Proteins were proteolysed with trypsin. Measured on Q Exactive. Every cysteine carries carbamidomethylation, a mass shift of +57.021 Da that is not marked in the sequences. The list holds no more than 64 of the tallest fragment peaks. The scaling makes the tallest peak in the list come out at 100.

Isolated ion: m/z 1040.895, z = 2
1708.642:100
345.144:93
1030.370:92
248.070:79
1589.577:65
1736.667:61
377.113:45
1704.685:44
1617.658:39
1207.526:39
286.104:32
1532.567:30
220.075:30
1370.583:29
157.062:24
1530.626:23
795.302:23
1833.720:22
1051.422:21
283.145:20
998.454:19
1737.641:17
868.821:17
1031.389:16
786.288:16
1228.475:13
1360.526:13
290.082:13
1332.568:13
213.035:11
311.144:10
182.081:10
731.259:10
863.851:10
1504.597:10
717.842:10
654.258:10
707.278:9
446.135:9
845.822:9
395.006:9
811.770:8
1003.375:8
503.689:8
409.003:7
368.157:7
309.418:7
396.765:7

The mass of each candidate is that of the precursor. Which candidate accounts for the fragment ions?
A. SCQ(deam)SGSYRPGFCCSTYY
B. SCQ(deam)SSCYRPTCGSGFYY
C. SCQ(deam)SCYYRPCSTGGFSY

B, sequence SCQ(deam)SSCYRPTCGSGFYY. The b and y ion matches total 9 for A, 18 for B and 6 for C.

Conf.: high, 99%
Matched peaks:
y2: 345.144
b8: 1030.370
b2: 248.070
b14: 1589.577
b15: 1736.667
b3: 377.113
y14: 1704.685
y13: 1617.658
y10: 1207.526
b13: 1532.567
a2: 220.075
y11: 1370.583
y12: 1530.626
b14++: 795.302
y15: 1833.720
y9: 1051.422
b15++: 868.821
b14-H2O++: 786.288
b10: 1228.475
internal-CQ(deam): 290.082
y1: 182.081
b4-H2O: 446.135